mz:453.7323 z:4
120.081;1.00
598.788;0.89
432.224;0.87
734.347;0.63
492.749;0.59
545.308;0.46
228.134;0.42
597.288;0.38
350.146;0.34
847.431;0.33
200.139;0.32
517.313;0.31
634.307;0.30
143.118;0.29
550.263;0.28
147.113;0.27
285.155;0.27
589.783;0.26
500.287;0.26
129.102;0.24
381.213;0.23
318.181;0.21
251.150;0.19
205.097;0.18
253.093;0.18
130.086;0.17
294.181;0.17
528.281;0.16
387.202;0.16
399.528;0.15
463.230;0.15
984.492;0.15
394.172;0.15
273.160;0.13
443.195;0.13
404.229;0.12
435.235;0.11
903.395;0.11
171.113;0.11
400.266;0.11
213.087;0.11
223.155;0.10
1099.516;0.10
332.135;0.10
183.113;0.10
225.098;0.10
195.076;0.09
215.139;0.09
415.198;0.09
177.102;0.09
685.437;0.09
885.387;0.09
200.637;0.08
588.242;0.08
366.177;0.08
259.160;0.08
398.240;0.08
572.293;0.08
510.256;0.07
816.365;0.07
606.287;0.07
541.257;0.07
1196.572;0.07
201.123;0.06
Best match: FGINIAPDHLHSESFK - secure
Chemical formula: C83H122N22O24 | Precursor mass error: -0.1 ppm | Share of listed intensity explained: 84% | Bonds covered: 14 of 15 | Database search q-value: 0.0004 | From protein: Probable cyclic di-GMP phosphodiesterase PdeN (pdeN, P76446)
Peak assignments:
120.081	imm F
129.102	y1-H2O
130.086	y1-NH3
143.118	int. GI-CO
147.113	y1
171.113	int. GI
177.102	a2
200.139	int. IN-CO
205.097	b2
213.087	int. PD
223.155	int. HL-CO
225.098	int. HS
228.134	int. IN
251.150	int. HL
253.093	int. DH
285.155	int. GIN
294.181	y2
318.181	b3
350.146	int. PDH
366.177	int. DHL
381.213	y3
398.240	int. GINI
399.528	y10+++
404.229	a4
415.198	b4-NH3
432.224	b4
463.230	int. PDHL
492.749	y8++
510.256	y4
517.313	a5
528.281	b5-NH3
541.257	y9-H2O++
545.308	b5
550.263	y9++
589.783	y10-H2O++
597.288	y5
598.788	y10++
634.307	y11++
734.347	y6
847.431	y7
984.492	y8
1099.516	y9
1196.572	y10

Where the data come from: The sample was obtained from Escherichia coli. Escherichia coli K12 cells were grown with the photo-reactive amino acid photo-leucine and UV crosslinked in vivo; the membrane fraction was digested and crosslinked peptides enriched by strong cation exchange and size-exclusion chromatography. The crosslinks serve as distance restraints for AlphaLink, a modified AlphaFold2 that integrates experimental contacts into structure prediction. Photo-leucine labelled E. coli UV-crosslinked in cells; membrane enrichment, SDS-PAGE in-gel trypsin digestion, SCX then SEC fractionation; C18 nanoLC on Orbitrap Fusion Lumos, DDA, decision-tree HCD, Orbitrap MS2. Experimental condition: run type: fraction series; strain: K12; material: cells; treatment: photo-leucine labelling and in-cell UV crosslinking; dose: 0.75 mM photo-leucine; time: 22 h growth; medium: M9 minimal medium with 0.2% glucose; extract: membrane fraction, crosslinked peptides enriched by SCX and SEC; fraction: SCX20_SEC10. Enzyme: trypsin. The spectra were recorded on Orbitrap Fusion Lumos.